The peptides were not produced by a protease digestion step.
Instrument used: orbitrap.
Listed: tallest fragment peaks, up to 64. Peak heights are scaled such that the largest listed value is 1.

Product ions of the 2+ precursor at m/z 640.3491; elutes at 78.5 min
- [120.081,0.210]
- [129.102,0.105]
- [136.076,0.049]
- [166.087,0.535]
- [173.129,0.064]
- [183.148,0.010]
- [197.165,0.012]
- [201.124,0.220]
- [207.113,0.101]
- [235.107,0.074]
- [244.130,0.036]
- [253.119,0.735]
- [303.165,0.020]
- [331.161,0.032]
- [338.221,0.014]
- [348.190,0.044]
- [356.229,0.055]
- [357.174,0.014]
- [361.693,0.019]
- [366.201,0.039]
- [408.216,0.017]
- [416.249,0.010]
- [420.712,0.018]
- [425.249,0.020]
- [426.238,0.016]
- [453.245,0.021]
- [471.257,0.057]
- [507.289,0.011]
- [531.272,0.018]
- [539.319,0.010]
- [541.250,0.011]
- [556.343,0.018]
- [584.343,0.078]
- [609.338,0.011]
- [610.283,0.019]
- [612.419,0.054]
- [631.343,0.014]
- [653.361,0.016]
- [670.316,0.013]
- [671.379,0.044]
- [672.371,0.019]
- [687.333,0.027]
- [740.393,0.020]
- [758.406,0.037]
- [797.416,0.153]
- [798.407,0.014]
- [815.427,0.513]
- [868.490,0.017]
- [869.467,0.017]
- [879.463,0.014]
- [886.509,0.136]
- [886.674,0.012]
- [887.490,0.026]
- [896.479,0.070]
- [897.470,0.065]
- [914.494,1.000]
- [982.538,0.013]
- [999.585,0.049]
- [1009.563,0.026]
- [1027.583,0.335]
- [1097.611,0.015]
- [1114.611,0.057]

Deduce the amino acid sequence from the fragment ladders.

The precursor sits at m/z 640.3491 with charge 2+, so the neutral mass is 1278.684 Da.

Series: y; read from: C-terminus; start: water plus a proton (19.018):
y1 166.087: +147.069 = F
y2 253.119: +87.032 = S
y3 366.201: +113.082 = L/I
From the final y ion to the full peptide (MH+): 913.49 = an unresolved gap

b ions, from the N-terminus, starting at a proton (1.007):
b? 356.229: +355.222 = an unresolved gap
b? 471.257: +115.028 = D
b? 584.343: +113.086 = L/I
b? 671.379: +87.036 = S
b? 758.406: +87.027 = S
b? 815.427: +57.021 = G
b? 914.494: +99.067 = V
b? 1027.583: +113.089 = L/I
b? 1114.611: +87.028 = S
MH+ less water exceeds the last b ion by 147.07, corresponding to F

So far the sequence reads (355.222 Da)DLSSGVLSF, with masses in place of the unread parts. Leu and Ile weigh the same, so both are written L.

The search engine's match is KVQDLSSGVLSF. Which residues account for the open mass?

The gap of 355.222 is KVQ, calculated 355.222.
The peptide's calculated mass is 1278.682 Da.

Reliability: 99%
Ion assignments: imm. F at 120.081, y1 at 166.087, internal-LS-CO at 173.129, internal-LS at 201.124, y2-H2O at 235.107, internal-SGV at 244.130, y2 at 253.119, internal-SSGV at 331.161, b3-H2O at 338.221, y3-H2O at 348.190, b3 at 356.229, internal-QDL at 357.174, y3 at 366.201, b8^2+ at 408.216, b4-H2O at 453.245, b4 at 471.257, a5 at 556.343, b5 at 584.343, precursor-H2O^2+ at 631.343, b6-H2O at 653.361, b6 at 671.379, b7-H2O at 740.393, b7 at 758.406, b8-H2O at 797.416, b8-NH3 at 798.407, b8 at 815.427, b9-H2O at 896.479, b9-NH3 at 897.470, b9 at 914.494, a10 at 999.585, b10-H2O at 1009.563, b10 at 1027.583, b11 at 1114.611